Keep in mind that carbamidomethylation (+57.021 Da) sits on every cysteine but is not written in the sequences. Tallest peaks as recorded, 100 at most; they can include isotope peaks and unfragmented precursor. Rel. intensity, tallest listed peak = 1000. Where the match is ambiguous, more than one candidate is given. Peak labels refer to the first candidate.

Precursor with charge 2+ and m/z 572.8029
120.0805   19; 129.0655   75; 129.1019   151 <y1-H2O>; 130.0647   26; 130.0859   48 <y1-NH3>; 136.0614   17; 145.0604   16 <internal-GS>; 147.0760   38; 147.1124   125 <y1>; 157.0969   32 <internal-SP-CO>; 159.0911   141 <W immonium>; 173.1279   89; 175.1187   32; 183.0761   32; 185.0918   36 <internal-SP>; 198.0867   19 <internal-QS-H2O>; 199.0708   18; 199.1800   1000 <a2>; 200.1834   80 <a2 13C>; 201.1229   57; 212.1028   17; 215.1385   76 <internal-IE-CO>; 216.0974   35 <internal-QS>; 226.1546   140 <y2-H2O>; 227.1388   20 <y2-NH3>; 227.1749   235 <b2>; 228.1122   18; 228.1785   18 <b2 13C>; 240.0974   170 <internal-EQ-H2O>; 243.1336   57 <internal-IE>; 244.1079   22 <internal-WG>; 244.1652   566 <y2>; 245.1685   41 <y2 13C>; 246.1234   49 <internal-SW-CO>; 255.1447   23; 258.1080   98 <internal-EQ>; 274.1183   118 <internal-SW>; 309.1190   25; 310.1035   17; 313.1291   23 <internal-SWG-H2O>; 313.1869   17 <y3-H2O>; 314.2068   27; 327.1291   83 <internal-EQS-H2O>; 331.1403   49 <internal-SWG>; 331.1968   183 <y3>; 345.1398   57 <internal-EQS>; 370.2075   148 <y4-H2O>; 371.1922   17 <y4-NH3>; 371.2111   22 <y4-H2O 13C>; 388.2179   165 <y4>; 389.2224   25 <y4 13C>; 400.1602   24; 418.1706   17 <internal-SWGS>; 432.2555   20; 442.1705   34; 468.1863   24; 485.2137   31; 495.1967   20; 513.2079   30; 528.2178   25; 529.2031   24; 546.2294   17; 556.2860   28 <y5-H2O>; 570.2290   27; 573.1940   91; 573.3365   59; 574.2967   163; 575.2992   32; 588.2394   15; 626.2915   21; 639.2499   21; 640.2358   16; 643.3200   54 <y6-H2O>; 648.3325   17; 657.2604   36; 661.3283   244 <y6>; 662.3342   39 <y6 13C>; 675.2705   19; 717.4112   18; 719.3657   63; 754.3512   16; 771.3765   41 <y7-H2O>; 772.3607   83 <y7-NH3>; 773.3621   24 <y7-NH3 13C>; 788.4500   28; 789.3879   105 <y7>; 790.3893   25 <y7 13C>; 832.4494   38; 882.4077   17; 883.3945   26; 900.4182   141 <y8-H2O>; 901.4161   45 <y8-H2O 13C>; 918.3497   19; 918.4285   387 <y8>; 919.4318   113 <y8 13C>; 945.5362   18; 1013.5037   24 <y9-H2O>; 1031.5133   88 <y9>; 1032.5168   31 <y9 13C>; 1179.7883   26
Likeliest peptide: IIEQSWGSPK
Estimated confidence: near certain
Close rivals: nothing close
Molecular formula: C52H81N13O16
Explained intensity: 78%
Bond coverage: 8 of 9
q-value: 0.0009
Protein's organism: Homo sapiens
Peptide ends: one end was not made by the enzyme
Order taken from the database: S5-W6

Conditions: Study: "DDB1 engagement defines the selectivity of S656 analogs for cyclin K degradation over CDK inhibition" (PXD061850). Origin (species): Homo sapiens. The study characterises S656, a molecular glue degrader that drives CRL4-dependent degradation of cyclin K, found in a phenotypic screen of primary acute myeloid leukemia specimens. Whole-proteome mass spectrometry compared OCI-AML5 cells treated for 5 hours with 8 µM S656 or DMSO vehicle in biological triplicate. Experimental condition: strain: OCI-AML5; material: cells. enzyme=trypsin. Note that the data were acquired on Q Exactive HF with HCD fragmentation.